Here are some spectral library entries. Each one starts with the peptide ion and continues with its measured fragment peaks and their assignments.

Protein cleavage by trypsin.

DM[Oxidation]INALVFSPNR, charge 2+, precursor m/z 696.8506
120.08   8 F immonium
129.07   4
130.06   2
131.09   100
133.46   2
136.08   4
145.51   2
146.07   2
147.08   54
171.08   7
175.09   7
175.12   7 y1
176.04   3
179.68   2
182.04   29
199.07   4 b2-CH4SO
212.10   2 internal-PN
226.12   2
242.15   5
246.04   13
263.07   40 b2
284.16   2
299.17   7 internal-INA
310.07   3
333.11   3
350.15   3
367.23   3
369.19   10 y3-NH3
376.15   4 b3
386.22   7 y3
389.22   4
456.22   4 y4-NH3
473.25   15 y4
479.96   3
480.21   3
490.20   4 b4
497.23   4 b5-CH4SO
561.23   6 b5
620.31   27 y5
629.30   3
719.38   19 y6
832.47   21 y7
903.51   16 y8
1000.52   3 y9-NH3
1017.55   24 y9
1130.63   14 y10
Estimated probability: 99%